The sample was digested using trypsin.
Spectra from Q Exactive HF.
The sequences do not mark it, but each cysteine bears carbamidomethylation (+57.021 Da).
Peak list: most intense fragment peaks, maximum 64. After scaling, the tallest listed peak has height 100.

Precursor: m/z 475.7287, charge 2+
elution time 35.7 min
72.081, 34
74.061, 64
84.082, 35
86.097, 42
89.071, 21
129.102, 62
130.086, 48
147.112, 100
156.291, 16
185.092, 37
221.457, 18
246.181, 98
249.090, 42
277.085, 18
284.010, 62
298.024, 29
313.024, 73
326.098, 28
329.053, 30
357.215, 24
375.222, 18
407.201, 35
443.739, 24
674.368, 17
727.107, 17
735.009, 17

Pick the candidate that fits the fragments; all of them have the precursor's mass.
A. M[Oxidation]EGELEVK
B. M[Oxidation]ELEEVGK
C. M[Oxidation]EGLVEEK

A, namely M[Oxidation]EGELEVK.

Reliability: 0.99
Matched peaks: 72.081 (Imm-V), 84.082 (Imm-K-17), 86.097 (Imm-L/I), 129.102 (y1-18), 130.086 (y1-17), 147.112 (y1), 246.181 (y2), 249.090 (a2), 277.085 (b2), 357.215 (y3-18), 375.222 (y3), 674.368 (y6)